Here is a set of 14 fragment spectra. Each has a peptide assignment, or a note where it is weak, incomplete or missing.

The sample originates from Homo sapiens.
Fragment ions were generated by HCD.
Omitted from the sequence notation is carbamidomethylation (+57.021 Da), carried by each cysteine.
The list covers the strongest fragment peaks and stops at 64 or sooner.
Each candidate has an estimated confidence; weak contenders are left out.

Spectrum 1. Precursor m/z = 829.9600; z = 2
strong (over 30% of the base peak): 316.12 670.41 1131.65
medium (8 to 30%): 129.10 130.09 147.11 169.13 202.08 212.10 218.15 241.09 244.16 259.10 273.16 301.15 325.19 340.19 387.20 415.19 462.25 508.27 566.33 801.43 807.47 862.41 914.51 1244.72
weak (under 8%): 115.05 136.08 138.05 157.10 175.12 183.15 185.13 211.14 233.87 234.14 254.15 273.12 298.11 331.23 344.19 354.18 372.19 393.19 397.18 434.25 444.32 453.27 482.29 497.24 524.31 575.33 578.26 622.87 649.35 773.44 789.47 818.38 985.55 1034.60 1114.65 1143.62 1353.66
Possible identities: {"[Carbamyl]-ASGGVLPNIHPELLAK": "90%"}
Mods: carbamylation on the N-terminus | From protein: Core histone macro-H2A.1 (MACROH2A1, O75367)
Peak labels: b4 316.12, y10 1131.65, y6 670.41, b5 415.19, y1-18 129.10, b3 259.10, internal PNIH 462.25, y10^2 566.33, y1 147.11, internal PN 212.10, y7 807.47, b2 202.08, y11 1244.72, internal SGGV 301.15, internal LPN 325.19, a5 387.20, y2 218.15, internal PEL 340.19, b3-18 241.09, y1-17 130.09, y7-18 789.47, b1 115.05, b4-18 298.11, internal LP 211.14, internal LA 185.13, internal LP-28 183.15, internal PELL 453.27, y11^2 622.87, b5-18 397.18, y3 331.23, y4 444.32, internal PELLA 524.31, internal GV 157.10, y9 1034.60

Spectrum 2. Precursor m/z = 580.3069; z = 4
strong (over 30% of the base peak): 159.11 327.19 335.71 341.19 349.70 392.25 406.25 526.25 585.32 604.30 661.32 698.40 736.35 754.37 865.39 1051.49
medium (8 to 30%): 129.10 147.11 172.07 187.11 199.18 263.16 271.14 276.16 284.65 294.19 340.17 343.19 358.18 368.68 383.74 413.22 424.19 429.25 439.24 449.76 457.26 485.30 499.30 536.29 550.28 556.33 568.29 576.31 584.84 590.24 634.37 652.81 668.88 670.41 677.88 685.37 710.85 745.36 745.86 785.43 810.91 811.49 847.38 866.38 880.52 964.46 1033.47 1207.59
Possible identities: {"KRGDQLLSVNGVSVEGEHHEK": "99%"}
Mods: none
Peak labels: y9 1051.49, b6 698.40, y14^2 754.37, y12^2 661.32, y7 865.39, y6 736.35, b6^2 349.70, internal SV-28 159.11, b5 585.32, y11^2 604.30, b6-17^2 341.19, y9^2 526.25, b7^2 406.25, internal VNG 271.14, y8 964.46, y3 413.22, b4 457.26, y14-17^2 745.86, y4 550.28, b11^2 584.84, y13^2 710.85, internal SV 187.11, y7-18 847.38, a6 670.41, b8^2 449.76, internal NG 172.07, y15^2 810.91, y12-17^2 652.81, b7 811.49, b9^2 499.30, internal SVNG 358.18, b13-18^2 668.88, y11 1207.59, b5-17 568.29, y1-18 129.10, y7-18^2 424.19, y5^2 340.17, y9-18 1033.47, b5-17^2 284.65, y14-18^2 745.36, b8-18 880.52, b12^2 634.37, y2 276.16, b10^2 556.33, b13^2 677.88, y6^2 368.68, y1 147.11

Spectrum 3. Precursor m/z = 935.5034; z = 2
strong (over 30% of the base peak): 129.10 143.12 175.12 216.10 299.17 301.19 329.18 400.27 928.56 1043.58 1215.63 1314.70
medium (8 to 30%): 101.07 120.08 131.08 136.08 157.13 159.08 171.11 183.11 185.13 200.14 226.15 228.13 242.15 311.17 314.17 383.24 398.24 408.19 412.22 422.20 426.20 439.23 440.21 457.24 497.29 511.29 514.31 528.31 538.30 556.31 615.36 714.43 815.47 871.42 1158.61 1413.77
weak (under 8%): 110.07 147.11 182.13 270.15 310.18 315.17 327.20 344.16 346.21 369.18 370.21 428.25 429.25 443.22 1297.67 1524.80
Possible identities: {"SAGIQVVGDDLTVTNPKR": "99%"}
Mods: none | From protein: Alpha-enolase (ENO1, P06733)
Peak labels: y11 1215.63, b3 216.10, a4 301.19, y12 1314.70, internal GI-28 143.12, y1 175.12, b4 329.18, y8 928.56, y3 400.27, internal GIQ 299.17, y9 1043.58, internal QV-28 200.14, y13 1413.77, internal QV 228.13, b2 159.08, immonium Q 101.07, b5 457.24, y7 815.47, y5 615.36, a2 131.08, y6 714.43, b6 556.31, internal PK 226.15, internal IQ 242.15, internal GI 171.11, y10 1158.61, b5-18 439.23, y4 514.31, b4-18 311.17, b6-18 538.30, y3-17 383.24, a6 528.31, internal GIQV 398.24, internal VTNP 412.22, y4-17 497.29, b5-17 440.21, a5 429.25, internal QVV 327.20, internal AGIQ 370.21, internal VTN 315.17, y12-17 1297.67, y14-17 1524.80

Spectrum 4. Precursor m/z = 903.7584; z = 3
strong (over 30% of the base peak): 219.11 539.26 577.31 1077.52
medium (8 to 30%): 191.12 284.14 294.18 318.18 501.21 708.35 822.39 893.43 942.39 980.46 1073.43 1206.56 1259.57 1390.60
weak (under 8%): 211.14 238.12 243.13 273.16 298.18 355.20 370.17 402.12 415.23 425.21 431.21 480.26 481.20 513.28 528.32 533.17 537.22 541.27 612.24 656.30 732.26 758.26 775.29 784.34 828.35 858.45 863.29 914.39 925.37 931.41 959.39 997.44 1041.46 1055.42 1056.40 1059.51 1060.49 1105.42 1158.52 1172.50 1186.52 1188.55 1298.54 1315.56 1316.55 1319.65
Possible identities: {"AFVPISGWN[Deamidated]GDNMLEPSANMPWFK": "75%", "AFVPISGWNGDN[Deamidated]MLEPSANMPWFK": "20%"}
Peak labels (best match): y9 1077.52, y4 577.31, b2 219.11, y9^2 539.26, a2 191.12, y8 980.46, y10 1206.56, y2 294.18, b3 318.18, y7 893.43, y6 822.39, y5 708.35, internal PW 284.14, b13 1390.60, b12 1259.57, internal PSANM 501.21, y11 1319.65, y10-18 1188.55, internal PISGWN[Deamidated] 656.30, internal PIS 298.18, internal PSAN 370.17, internal PWF 431.21, internal PISGW 541.27, y9-17 1060.49, internal PI 211.14, b8 858.45, b4 415.23, internal LE 243.13, y3 480.26, internal N[Deamidated]GDN 402.12, y9-18 1059.51, internal PISG 355.20, b5 528.32

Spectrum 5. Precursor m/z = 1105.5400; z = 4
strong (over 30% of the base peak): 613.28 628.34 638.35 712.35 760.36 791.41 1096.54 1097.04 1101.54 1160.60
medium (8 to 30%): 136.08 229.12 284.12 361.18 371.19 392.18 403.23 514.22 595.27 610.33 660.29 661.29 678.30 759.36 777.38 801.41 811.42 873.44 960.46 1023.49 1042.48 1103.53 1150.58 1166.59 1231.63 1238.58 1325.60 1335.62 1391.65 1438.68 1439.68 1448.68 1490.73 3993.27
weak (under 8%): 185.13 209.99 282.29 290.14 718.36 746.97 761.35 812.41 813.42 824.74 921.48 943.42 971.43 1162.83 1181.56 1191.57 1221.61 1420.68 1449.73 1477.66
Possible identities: {"IHETTFNSIM[Oxidation]KCDVDIRKDLYANTVLSGGTTMYPGIADR": "90%"}
Mods: oxidation on M10
Peak labels: y6 628.34, y7 791.41, immonium Y 136.08, y12 1238.58, internal DLY 392.18, y13 1325.60, y3 361.18, b31^3 1166.59, y14 1438.68, y6-18 610.33, y9 1023.49, y14-18 1420.68, y11 1181.56, y2 290.14

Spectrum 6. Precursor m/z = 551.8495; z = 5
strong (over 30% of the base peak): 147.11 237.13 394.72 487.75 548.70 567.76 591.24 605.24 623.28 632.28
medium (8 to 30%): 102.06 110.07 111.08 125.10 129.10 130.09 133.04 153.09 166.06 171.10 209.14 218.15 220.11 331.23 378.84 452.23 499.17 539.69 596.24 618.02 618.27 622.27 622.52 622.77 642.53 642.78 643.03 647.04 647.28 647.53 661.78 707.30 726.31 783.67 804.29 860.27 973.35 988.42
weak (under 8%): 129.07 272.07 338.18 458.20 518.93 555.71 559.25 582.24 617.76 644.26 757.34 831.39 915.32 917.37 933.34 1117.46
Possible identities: {"[Acetyl]-KVHTECCHGDLLECADDRADLAK": "90%"}
Mods: acetylation on the N-terminus | From protein: Albumin (ALB, P02768)
Peak labels: y10^2 567.76, y11^2 632.28, y11-18^2 623.28, y9^2 487.75, y1 147.11, y7^2 394.72, y20^3 783.67, y3 331.23, y1-18 129.10, y1-17 130.09, y8^2 452.23, immonium E 102.06, immonium H 110.07, y2 218.15, immonium C(cam) 133.04, y10^3 378.84, b15^3 618.27, y15^2 831.39, y10-17^2 559.25, internal ADDR 458.20, internal VHT 338.18

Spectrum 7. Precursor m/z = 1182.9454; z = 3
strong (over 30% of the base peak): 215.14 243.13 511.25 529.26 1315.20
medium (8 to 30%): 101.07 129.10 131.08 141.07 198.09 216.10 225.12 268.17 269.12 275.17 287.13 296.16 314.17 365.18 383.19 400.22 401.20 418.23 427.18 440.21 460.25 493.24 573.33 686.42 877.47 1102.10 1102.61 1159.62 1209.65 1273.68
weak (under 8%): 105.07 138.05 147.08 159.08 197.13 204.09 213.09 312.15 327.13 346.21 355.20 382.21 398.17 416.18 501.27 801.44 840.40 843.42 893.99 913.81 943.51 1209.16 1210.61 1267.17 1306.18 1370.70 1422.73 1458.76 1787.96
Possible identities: {"TCKELASQPDVDGFLVGGASLKPEFVDIINAKQ": "90%"}
Mods: only the fixed ones | From protein: Triosephosphate isomerase (TPI1, P60174)
Peak labels: y25^2 1315.20, internal ELA 314.17, internal ELA-18 296.16, internal GAS 216.10, internal ASQ 287.13, immonium Q 101.07, internal LASQ 400.22, internal QPDV 440.21, y2 275.17, internal ELAS 401.20, y4 460.25, y11 1273.68, internal ASQ-18 269.12, y22^2 1159.62, y6 686.42, y5 573.33, internal PDVD 427.18, y23^2+i 1209.65, y21^2 1102.10, internal GAS-18 198.09, internal KPE 355.20, y7 801.44, y17^2 893.99, y26-17^2 1370.70, y18^2 943.51, y25-18^2 1306.18, internal PDV 312.15, y3 346.21, y27^2 1422.73, y1 147.08, y23^2 1209.16

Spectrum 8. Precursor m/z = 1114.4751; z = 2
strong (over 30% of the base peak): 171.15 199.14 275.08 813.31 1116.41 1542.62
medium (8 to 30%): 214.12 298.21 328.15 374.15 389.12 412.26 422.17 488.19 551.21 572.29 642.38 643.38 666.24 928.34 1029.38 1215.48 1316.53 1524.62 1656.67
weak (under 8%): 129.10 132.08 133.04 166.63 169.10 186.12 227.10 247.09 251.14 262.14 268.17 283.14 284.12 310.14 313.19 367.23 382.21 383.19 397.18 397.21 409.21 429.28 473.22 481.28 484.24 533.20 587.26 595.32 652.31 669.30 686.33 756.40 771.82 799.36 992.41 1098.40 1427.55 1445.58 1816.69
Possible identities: {"VVVNCNPETVSTDFDECDK": "99%"}
Mods: only the fixed ones | From protein: Carbamoyl-phosphate synthase [ammonia], mitochondrial (CPS1, P31327)
Peak labels: y9 1116.41, y13 1542.62, b2 199.14, internal NC 275.08, a2 171.15, y6 813.31, y10 1215.48, y5 666.24, y3 422.17, y11 1316.53, y4 551.21, y7 928.34, y8 1029.38, internal VN 214.12, b4 412.26, internal VNC 374.15, b3 298.21, internal NCN 389.12, internal VNCN 488.19, b5 572.29, y14 1656.67, internal PET 328.15, y13-18 1524.62, internal VVN 313.19, y2 262.14, internal PET-18 310.14, y12 1445.58, immonium C(cam) 133.04, y9-18 1098.40, internal PE 227.10, b6 686.33, b6-17 669.30, y15 1816.69, internal VN-28 186.12, y13^2 771.82, internal NC-28 247.09, internal VVNC 473.22, y1-18 129.10, y4-18 533.20, y12-18 1427.55

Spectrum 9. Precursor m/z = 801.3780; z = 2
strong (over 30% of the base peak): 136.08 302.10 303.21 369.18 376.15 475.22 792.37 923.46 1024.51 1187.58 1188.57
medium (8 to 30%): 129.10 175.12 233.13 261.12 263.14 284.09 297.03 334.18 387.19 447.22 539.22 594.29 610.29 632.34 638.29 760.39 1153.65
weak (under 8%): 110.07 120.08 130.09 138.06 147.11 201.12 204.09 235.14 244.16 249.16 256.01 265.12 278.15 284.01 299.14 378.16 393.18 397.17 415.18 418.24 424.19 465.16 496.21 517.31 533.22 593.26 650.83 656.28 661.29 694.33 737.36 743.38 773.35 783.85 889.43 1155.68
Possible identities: {"EGDIYTYQDVDKR": "99%"}
Mods: none | From protein: Long-chain fatty acid transport protein 6 (SLC27A6, Q9Y2P4)
Peak labels: y2 303.21, y8 1024.51, y9 1187.58, y7 923.46, b3 302.10, immonium Y 136.08, prec-18^2 792.37, b3-18 284.09, y6 760.39, y1 175.12, a4 387.19, y5 632.34, y9^2 594.29, b6-18 661.29, y10^2 650.83, internal TYQ 393.18, y4 517.31, b4 415.18, y6-17 743.38, y3 418.24, b4-18 397.17, internal YT 265.12

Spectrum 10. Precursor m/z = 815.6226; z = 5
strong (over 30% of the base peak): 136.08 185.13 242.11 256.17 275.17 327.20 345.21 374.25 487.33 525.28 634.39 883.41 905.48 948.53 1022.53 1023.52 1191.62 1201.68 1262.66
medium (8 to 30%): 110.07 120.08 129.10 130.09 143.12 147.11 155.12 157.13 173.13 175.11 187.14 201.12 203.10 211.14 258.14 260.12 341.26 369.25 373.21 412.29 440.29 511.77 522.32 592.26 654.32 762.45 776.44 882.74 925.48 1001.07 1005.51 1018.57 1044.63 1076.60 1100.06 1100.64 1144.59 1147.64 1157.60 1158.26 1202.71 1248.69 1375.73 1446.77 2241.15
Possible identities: {"[Acetyl]-IDMGNSLIERGACAGSEDAVKARLAALADQWQFLVQK": "90%"}
Mods: acetylation on the N-terminus | From protein: Spectrin alpha chain, non-erythrocytic 1 (SPTAN1, Q13813)
Peak labels: internal LAA 256.17, y10 1262.66, y9 1191.62, y7 948.53, y3 374.25, y2 275.17, y5 634.39, internal AALA 327.20, y4 487.33, immonium F 120.08, y6 762.45, y1-17 130.09, internal LAAL 369.25, y2-17 258.14, y1-18 129.10, y1 147.11, y8 1076.60, y11 1375.73, y12 1446.77

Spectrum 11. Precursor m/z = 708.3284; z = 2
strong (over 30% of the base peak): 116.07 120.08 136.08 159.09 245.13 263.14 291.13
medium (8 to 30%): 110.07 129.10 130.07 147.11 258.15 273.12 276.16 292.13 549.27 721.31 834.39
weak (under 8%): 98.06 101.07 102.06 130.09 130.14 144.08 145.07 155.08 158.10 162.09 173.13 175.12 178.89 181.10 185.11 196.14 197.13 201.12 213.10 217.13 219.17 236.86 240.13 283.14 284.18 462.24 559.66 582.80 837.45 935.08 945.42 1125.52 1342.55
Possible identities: {"[Acetyl]-TFYQIGDSWEK": "99%"}
Mods: acetylation on the N-terminus | From protein: Fibronectin (FN1, P02751)
Peak labels: a2 263.14, immonium F 120.08, immonium Y 136.08, immonium W 159.09, b2 291.13, a1 116.07, b2-18 273.12, y6 721.31, internal YQ 292.13, y1-18 129.10, y4 549.27, y1 147.11, y7 834.39, y2 276.16, y2-18 258.15, y1-17 130.09, y8-17 945.42, y9 1125.52, immonium Q 101.07, immonium E 102.06, y3 462.24

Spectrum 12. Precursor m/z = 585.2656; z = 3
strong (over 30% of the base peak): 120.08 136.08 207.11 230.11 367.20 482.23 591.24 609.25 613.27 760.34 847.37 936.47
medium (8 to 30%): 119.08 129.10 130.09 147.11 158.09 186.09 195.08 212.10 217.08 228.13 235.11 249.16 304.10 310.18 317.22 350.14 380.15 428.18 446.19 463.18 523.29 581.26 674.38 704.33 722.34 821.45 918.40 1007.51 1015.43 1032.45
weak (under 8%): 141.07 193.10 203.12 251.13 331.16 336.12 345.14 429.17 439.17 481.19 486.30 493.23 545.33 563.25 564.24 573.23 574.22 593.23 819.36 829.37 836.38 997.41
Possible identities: {"TQTDYINASFMDGYK": "99%"}
Mods: none | From protein: Tyrosine-protein phosphatase non-receptor type 9 (PTPN9, P43378)
Peak labels: immonium Y 136.08, y7 847.37, y6 760.34, y5 613.27, b5 609.25, y3 367.20, immonium F 120.08, internal SF-28 207.11, b2 230.11, y4 482.23, b5-18 591.24, y9 1032.45, y8 918.40, b4 446.19, internal SF 235.11, internal TDY 380.15, y1 147.11, y1-18 129.10, a5 581.26, b6 722.34, internal NA-28 158.09, internal NA 186.09, y2 310.18, b6-18 704.33, b4-18 428.18, y9-17 1015.43, y1-17 130.09, internal TD 217.08, b2-18 212.10, internal IN 228.13, internal MDG 304.10, b3 331.16, b7 836.38, internal TDYI 493.23, internal DGY 336.12, b7-17 819.36, internal QTD 345.14, b4-17 429.17

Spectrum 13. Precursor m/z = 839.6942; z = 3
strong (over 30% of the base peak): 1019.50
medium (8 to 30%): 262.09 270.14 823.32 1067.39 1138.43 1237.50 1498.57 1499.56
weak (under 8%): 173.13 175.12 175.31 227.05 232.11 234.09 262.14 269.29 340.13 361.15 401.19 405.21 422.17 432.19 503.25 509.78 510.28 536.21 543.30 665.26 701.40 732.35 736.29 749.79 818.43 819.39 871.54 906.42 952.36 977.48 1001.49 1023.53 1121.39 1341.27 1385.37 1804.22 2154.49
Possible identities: {"VN[Deamidated]EVTEFAKTCVADESAENCDK": "90%", "VNEVTEFAKTCVADESAENCDK picked at isotope +1": "10%"}
Mods: deamidation on N2 | From protein: Albumin (ALB, P02768)
Peak labels (best match): b9 1019.50, internal TC 262.09, y13 1498.57, y10 1138.43, y11 1237.50, y9 1067.39, y7 823.32, y6 736.29, internal TCV 361.15, y8 952.36, y4 536.21, internal TC-28 234.09, y3 422.17, y13^2 749.79, y5 665.26, internal TCVA 432.19, b9-18 1001.49, y10-17 1121.39, y2 262.14

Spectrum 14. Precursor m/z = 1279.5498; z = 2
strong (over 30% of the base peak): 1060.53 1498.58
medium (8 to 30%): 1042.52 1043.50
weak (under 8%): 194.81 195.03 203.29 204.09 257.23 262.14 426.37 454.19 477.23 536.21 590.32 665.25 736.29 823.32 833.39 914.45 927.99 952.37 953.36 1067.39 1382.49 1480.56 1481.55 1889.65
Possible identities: {"[Acetyl]-VNEVTEFAKTCVADESAENCDK": "90%"}
Mods: acetylation on the N-terminus | From protein: Albumin (ALB, P02768)
Peak labels: y13 1498.58, b9 1060.53, b9-17 1043.50, b9-18 1042.52, y8 952.37, y4 536.21, y7 823.32, y13-17 1481.55, internal VTEF 477.23, y13-18 1480.56, y6 736.29, y5 665.25, y9 1067.39, y2 262.14